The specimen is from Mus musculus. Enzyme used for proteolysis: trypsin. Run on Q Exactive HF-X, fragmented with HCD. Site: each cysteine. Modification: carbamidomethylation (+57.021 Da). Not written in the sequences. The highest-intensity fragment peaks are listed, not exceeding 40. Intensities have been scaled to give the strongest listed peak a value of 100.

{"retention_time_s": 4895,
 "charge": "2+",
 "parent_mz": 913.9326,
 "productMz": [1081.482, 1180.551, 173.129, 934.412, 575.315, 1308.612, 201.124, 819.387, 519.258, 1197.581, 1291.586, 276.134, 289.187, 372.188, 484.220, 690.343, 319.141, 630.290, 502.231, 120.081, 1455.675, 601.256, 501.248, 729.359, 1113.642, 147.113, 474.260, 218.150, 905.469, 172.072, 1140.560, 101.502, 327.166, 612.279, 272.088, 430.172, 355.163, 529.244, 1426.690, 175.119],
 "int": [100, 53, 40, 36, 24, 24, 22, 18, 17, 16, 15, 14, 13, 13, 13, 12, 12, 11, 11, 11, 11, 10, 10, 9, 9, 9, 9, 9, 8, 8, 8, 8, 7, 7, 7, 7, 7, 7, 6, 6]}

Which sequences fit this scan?
SIGNFQVFDEDTGQAAK
Match probability: 99%

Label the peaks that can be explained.
1081.482  y10+
1180.551  y11+
173.129  a2+
934.412  y9+
575.315  y6+
1308.612  y12+
201.124  b2+
819.387  y8+
519.258  b5+
1291.586  y12-NH3+
276.134  internal-FQ
289.187  y3+
372.188  b4+
690.343  y7+
319.141  internal-GNF
630.290  b6-NH3+
502.231  b5-NH3+
120.081  Imm-F
1455.675  y13+
501.248  b5-H2O+
729.359  b7-NH3+
147.113  y1+
218.150  y2+
172.072  internal-GN
355.163  b4-NH3+

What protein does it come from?
Desmoglein-2 (Dsg2, O55111), residues 414 to 430.